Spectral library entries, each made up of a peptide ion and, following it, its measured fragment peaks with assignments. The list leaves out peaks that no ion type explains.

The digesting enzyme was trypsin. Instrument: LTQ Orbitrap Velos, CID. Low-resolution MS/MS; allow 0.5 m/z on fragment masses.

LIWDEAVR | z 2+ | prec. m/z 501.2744
199.1 16 a2
227.1 14 b2
388.2 14 y6^2
413.2 3 b3
444.6 9 y7^2
474.2 3 y4
589.3 8 y5
775.3 100 y6
776.3 14 y6 M+1
827.4 3 b7
How sure: 99%

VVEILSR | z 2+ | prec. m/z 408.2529
171.1 19 a2
199.1 24 b2
262.1 6 y2
328.1 8 b3
375.3 19 y3
376.3 1 y3 M+1
399.3 9 precursor-18^2
441.2 5 b4
488.3 14 y4
554.3 5 b5
617.4 100 y5
618.4 2 y5 M+1
716.5 4 y6
How sure: 95%

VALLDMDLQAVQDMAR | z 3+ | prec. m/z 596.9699
246.1 4 y2
284.2 5 b3
310.7 7 y5^2
377.2 8 y3
395.7 10 y7^2
397.2 6 b4
450.7 5 y8-18^2
459.9 13 y8^2
492.2 36 y4
493.2 7 y4 M+1
500.3 26 b9^2
512.3 7 b5
516.5 6 y9^2
527.1 9 b10-18^2
535.9 83 b10^2
585.4 74 b11^2
603.3 6 y5-17
620.3 100 y5
621.3 22 y5 M+1
639.5 5 y11^2
643.4 10 b6
697.0 11 y12^2
707.0 12 b13^2
719.4 37 y6
720.4 11 y6 M+1
753.3 11 y13^2
758.4 18 b7
759.3 6 b7 M+1
773.4 6 y7-17
790.4 39 y7
791.4 12 y7 M+1
808.2 14 b15^2
810.1 23 y14^2
871.5 15 b8
872.5 5 b8 M+1
901.4 3 y8-17
918.5 5 y8
999.4 22 b9
1000.5 11 b9 M+1
1052.6 3 b10-18
1070.5 43 b10
1071.6 16 b10 M+1
1169.6 10 b11
1170.6 3 b11 M+1
How sure: 99%

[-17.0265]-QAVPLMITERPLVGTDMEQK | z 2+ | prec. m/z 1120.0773
379.2 4 b4
492.2 14 b5
535.3 21 y4
623.3 9 b6
736.4 4 b7
752.6 6 y13^2
808.4 29 y7
809.4 9 y7 M+1
874.8 14 y15^2
907.5 12 y8
970.8 16 y17-18^2
979.7 100 y17^2
1020.5 7 y9
1094.6 7 a10
1099.5 9 y10-18
1256.7 7 y11-17
1273.7 24 y11
1274.7 9 y11 M+1
1304.7 4 a12
1332.8 14 b12
1333.8 10 b12 M+1
1385.6 7 y12-17
1403.7 13 a13
1431.8 43 b13
1432.8 28 b13 M+1
1485.9 5 y13-18
1486.9 6 y13-17
1489.0 7 b14
1503.9 38 y13
1504.9 16 y13 M+1
1589.9 7 b15
1616.9 15 y14
1617.9 8 y14 M+1
1704.9 31 b16
1706.0 23 b16 M+1
1747.9 8 y15
1749.0 6 y15 M+1
1836.0 8 b17
1837.0 5 b17 M+1
1947.0 4 b18-18
1964.9 27 b18
1966.1 19 b18 M+1
How sure: 99%

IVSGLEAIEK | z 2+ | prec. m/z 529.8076
185.1 9 a2
213.1 14 b2
300.2 2 b3
460.3 2 y4
473.3 2 y9^2
520.8 49 precursor-18^2
589.4 7 y5
702.4 3 y6
759.4 12 y7
846.5 100 y8
847.5 7 y8 M+1
912.5 2 b9
945.6 2 y9
How sure: 99%